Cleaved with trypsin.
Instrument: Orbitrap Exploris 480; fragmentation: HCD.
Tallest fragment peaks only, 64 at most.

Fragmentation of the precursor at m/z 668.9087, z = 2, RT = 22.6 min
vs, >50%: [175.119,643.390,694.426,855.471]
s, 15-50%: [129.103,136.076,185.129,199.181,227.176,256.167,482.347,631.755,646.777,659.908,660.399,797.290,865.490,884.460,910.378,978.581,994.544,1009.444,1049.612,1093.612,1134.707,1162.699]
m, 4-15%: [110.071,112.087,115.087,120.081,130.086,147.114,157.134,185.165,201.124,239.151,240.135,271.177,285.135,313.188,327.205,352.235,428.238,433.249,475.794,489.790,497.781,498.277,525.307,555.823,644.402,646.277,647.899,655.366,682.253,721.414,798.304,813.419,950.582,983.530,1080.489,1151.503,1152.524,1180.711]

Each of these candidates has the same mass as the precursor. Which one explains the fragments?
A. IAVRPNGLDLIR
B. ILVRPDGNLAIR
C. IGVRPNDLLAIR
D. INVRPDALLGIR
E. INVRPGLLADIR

B
The counts of b and y ions that match are 5 for A, 15 for B, 8 for C, 5 for D and 5 for E.

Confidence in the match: 0.99
Peaks accounted for:
m/z 112.087: Imm-R-NH3
m/z 157.134: internal LA-CO
m/z 175.119: y1
m/z 185.129: internal LA
m/z 199.181: a2
m/z 227.176: b2
m/z 271.177: y2-NH3
m/z 428.238: y8(2+)
m/z 433.249: b8(2+)
m/z 482.347: b4
m/z 489.790: b9(2+)
m/z 497.781: y9-NH3(2+)
m/z 525.307: b10(2+)
m/z 555.823: y10(2+)
m/z 643.390: y6
m/z 659.908: precursor-H2O(2+)
m/z 660.399: precursor-NH3(2+)
m/z 694.426: b6
m/z 855.471: y8
m/z 865.490: b8
m/z 950.582: a9
m/z 978.581: b9
m/z 994.544: y9-NH3
m/z 1049.612: b10
m/z 1093.612: y10-NH3
m/z 1134.707: a11
m/z 1162.699: b11